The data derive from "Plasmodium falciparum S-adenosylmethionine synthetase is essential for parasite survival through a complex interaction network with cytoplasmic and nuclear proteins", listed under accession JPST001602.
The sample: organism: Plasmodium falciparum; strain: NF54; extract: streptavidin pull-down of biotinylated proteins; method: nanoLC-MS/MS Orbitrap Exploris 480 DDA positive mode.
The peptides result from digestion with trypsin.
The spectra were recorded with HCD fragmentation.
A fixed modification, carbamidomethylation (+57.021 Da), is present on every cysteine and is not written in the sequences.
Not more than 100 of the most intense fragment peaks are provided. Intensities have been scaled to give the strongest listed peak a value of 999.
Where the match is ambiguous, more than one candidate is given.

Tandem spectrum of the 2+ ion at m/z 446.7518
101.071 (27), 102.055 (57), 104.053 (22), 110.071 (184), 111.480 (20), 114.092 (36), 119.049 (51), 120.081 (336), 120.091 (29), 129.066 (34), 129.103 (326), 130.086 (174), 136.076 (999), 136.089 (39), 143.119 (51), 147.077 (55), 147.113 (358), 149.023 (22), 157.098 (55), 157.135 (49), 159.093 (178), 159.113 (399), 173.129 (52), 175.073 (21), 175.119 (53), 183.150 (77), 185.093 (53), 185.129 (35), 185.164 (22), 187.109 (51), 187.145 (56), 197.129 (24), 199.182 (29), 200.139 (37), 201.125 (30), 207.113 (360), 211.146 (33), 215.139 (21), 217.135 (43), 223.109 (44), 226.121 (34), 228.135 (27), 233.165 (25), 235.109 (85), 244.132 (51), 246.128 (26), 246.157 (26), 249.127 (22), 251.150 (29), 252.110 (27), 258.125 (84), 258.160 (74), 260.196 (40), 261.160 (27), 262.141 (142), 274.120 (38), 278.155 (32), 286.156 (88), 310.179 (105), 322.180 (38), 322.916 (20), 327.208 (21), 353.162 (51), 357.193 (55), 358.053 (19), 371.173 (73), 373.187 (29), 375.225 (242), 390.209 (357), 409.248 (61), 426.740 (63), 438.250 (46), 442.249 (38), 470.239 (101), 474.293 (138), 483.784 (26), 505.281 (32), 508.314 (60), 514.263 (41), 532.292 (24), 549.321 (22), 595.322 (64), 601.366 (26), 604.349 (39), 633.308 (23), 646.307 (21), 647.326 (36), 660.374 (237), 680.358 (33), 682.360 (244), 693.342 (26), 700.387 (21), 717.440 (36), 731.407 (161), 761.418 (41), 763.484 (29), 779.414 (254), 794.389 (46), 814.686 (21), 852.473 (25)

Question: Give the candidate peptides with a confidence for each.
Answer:
  LPSWVYK [very strong]

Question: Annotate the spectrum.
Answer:
129.103	y1-H2O
130.086	y1-NH3
136.076	Imm-Y
147.113	y1
159.093	Imm-W
183.150	a2
211.146	b2
310.179	y2
353.162	PSW-H2O internal
371.173	PSW internal
373.187	SWV internal
390.209	y6++
409.248	y3
595.322	y4
633.308	PSWVY internal
682.360	y5
779.414	y6

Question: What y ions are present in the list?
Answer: y1, y2, y3, y4, y5 and y6.

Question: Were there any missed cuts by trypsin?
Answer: There are none.

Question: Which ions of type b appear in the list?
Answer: b2.